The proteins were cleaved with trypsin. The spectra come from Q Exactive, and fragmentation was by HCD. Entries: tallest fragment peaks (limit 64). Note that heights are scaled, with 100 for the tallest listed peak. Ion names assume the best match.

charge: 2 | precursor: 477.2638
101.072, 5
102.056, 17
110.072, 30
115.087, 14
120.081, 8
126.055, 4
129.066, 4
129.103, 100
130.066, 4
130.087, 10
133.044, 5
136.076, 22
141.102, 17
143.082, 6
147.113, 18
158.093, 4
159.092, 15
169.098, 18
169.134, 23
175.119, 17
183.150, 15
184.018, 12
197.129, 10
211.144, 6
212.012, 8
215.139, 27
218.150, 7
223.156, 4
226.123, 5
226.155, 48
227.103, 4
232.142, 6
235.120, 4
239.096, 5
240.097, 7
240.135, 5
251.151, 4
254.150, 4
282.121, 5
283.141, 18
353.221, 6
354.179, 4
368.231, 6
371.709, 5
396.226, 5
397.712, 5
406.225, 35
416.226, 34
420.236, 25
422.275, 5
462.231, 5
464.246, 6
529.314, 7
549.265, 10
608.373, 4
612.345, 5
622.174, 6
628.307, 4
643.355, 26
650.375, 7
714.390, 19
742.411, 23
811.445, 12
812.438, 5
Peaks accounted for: 175.119 y1, 416.226 y4, 529.314 y5, 643.355 y6, 714.390 y7, 811.445 y8, 406.225 y8²⁺, 143.082 b2, 240.135 b3, 158.093 y1-NH3, 397.712 y8-NH3²⁺, 115.087 a2, 283.141 int PAN, 354.179 int APAN, 396.226 int PANL
Putative peptide: AAPANLPGSR
Confidence in the match: very high, 99%
Not ruled out: none
Chemical formula: C40H68N14O13 | Theoretical neutral mass: 952.5090 Da | Mass error: +4.2 ppm | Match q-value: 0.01 | Measured neutral mass: 952.513 Da